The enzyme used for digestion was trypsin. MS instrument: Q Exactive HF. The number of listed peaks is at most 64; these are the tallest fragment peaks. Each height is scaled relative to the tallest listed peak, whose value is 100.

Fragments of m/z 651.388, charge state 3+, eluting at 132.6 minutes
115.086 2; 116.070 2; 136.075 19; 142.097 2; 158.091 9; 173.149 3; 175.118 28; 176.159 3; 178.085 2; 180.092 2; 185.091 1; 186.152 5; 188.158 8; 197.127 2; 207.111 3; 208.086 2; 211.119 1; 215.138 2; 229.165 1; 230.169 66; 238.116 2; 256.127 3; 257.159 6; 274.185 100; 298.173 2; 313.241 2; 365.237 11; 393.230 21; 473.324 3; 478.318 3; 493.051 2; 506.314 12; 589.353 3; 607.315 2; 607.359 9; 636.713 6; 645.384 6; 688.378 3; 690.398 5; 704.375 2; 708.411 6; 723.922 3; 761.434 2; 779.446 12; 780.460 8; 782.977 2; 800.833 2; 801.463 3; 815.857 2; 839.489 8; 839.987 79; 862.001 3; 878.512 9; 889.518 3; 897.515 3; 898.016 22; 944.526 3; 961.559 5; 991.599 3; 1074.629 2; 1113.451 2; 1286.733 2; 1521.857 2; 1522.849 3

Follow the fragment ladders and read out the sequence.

The neutral mass calculated from the precursor m/z 651.388 and charge 3+ is 1951.142 Da.

y series | from C-terminus | start H2O + H+ (19.018):
y1 175.118: +156.100 = R
y2 274.185: +99.067 = V
y? 961.559: +687.374 = a stretch of undetermined residues
y? 1074.629: +113.070 = L/I
Mass difference, last y ion to MH+: 877.52 = a stretch of undetermined residues

b-ion series, N-terminus onward, starting at 1.007 (a proton):
b1 393.230: +392.223 = Y with the terminal +229.16
b2 506.314: +113.084 = L/I
b3 607.359: +101.045 = T
b4 708.411: +101.052 = T
b5 779.446: +71.035 = A
b6 878.512: +99.066 = V
b7 991.599: +113.087 = L/I

Putting the steps together: (tmt)-YLTTAVL<687.374>VR. This is not a full sequence. I and L are not distinguished.

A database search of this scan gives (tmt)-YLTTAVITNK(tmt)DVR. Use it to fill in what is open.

TNK(tmt)D accounts for the 687.374 gap (calc. 687.375).
Its calculated mass is 1951.151 Da, and the precursor gives 1951.142.

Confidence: very high
Peak annotations: 175.12 (y1), 274.19 (y2), 961.56 (y6), 1074.63 (y7), 723.92 (y11^2), 780.46 (y12^2), 393.23 (b1), 506.31 (b2), 607.36 (b3), 708.41 (b4), 779.45 (b5), 878.51 (b6), 991.60 (b7), 839.99 (b11^2), 889.52 (b12^2), 158.09 (y1-17), 257.16 (y2-17), 944.53 (y6-17), 589.35 (b3-18), 690.40 (b4-18), 761.43 (b5-18), 365.24 (a1), 478.32 (a2), 645.38 (precursor-18^3), 197.13 (LT-18 internal), 215.14 (LT internal), 688.38 (TNK(tmt)D internal), 136.08 (imm Y), 230.17 (tag ion)